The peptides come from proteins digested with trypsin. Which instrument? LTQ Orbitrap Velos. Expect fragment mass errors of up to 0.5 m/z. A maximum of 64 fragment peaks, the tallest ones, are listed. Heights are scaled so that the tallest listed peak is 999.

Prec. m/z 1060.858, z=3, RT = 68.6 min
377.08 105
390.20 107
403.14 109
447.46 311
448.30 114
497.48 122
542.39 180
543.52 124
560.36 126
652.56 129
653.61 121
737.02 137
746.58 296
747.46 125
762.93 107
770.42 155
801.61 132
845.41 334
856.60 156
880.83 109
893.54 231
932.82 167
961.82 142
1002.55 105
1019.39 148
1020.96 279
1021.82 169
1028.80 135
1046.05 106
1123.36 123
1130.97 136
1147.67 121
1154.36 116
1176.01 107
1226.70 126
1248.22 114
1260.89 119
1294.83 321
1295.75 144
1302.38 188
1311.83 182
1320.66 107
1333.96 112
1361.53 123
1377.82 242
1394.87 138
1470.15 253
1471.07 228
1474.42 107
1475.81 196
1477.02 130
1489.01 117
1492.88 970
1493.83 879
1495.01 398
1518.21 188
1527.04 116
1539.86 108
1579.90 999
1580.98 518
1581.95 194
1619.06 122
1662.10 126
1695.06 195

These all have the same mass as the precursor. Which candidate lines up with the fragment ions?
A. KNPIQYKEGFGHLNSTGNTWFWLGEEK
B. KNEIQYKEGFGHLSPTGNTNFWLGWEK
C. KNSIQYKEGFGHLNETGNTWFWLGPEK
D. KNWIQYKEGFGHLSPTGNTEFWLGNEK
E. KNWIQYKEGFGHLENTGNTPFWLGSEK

It's D: KNWIQYKEGFGHLSPTGNTEFWLGNEK. The matched b and y ions number 3 for A, 5 for B, 5 for C, 19 for D and 11 for E.

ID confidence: very high, 99%
Ions assigned:
y3: 390.20
y4: 447.46
y5: 560.36
y6: 746.58
y7: 893.54
y13: 1492.88
y14: 1579.90
y19++: 1046.05
y23+++: 880.83
y25++: 1470.15
y26++: 1527.04
b4: 542.39
b7: 961.82
b9: 1147.67
b12: 1489.01
b13++: 801.61
b14++: 845.41
y12-H2O: 1377.82
b5-H2O: 652.56
b22-H2O++: 1302.38
y11 or b10: 1294.83
b26++ or y26-H2O++: 1518.21
y4 iso1: 448.30
y6 iso1: 747.46
y13 iso1: 1493.83
y14 iso1: 1580.98